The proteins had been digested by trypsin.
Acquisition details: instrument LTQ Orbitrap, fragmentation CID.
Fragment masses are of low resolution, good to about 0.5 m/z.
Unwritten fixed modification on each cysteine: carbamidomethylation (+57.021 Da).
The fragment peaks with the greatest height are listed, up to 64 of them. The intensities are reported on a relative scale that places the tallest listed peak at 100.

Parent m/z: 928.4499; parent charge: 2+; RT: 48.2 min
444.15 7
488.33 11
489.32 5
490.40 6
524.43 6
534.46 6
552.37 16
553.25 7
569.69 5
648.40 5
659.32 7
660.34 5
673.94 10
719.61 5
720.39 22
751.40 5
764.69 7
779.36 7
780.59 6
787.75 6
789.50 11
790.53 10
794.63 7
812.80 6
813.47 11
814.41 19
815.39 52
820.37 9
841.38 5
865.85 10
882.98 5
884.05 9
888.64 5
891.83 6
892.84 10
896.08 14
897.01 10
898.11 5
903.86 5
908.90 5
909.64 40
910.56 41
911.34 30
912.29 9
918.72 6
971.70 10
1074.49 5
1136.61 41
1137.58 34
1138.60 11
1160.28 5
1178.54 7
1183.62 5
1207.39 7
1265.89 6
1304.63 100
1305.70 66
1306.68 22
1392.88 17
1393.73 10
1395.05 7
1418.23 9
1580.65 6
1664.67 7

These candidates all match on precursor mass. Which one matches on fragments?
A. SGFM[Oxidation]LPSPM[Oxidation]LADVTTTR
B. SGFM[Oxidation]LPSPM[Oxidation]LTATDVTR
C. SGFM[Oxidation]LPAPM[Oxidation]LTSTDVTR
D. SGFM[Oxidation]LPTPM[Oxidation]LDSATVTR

SGFM[Oxidation]LPAPM[Oxidation]LTSTDVTR, choice C.

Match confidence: very strong, 99%
Assigned peaks: 1304.63 = y(12), 1305.70 = y(12) M+1, 1136.61 = y(10), 1137.58 = y(10) M+1, 720.39 = b(7), 552.37 = b(5), 789.50 = a(8), 1178.54 = b(11), 553.25 = b(5) M+1, 779.36 = y(7), 490.40 = y(4), 524.43 = a(5), 1580.65 = b(15), 534.46 = b(5)-H2O